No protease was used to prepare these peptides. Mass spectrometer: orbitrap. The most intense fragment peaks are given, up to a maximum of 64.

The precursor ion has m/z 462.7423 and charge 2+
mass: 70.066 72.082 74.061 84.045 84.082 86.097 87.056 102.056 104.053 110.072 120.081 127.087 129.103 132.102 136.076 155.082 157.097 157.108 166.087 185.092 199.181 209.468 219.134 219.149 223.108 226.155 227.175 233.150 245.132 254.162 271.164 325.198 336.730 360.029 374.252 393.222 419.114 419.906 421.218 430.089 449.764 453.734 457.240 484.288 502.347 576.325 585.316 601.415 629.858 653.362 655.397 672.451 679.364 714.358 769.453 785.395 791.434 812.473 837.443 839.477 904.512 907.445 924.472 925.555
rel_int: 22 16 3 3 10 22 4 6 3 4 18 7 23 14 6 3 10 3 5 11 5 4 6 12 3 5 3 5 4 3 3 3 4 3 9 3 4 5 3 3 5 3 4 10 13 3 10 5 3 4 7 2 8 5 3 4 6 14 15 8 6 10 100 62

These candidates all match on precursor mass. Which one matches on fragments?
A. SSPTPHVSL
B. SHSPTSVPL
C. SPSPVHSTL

Answer: C
Matched b and y ion counts: 4 for A, 2 for B and 6 for C.

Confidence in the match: fairly high, 85%
Close rivals: SPRYTSTL - very low, 15%
Labelled peaks for the first candidate: {"70.066": "immonium P", "72.082": "immonium V", "74.061": "immonium T", "86.097": "immonium L/I", "110.072": "immonium H", "132.102": "y1", "157.097": "a2", "185.092": "b2", "233.150": "y2", "421.218": "internal-SPVH", "453.734": "parent-18^2", "457.240": "y4", "653.362": "y6", "837.443": "y8"}
Likely co-fragmented peptide: RLWEEAVKARK [z=3] - y3 374.252, y4 502.347, b4 585.316, y5 601.415, y6 672.451, b5 714.358, b6 785.395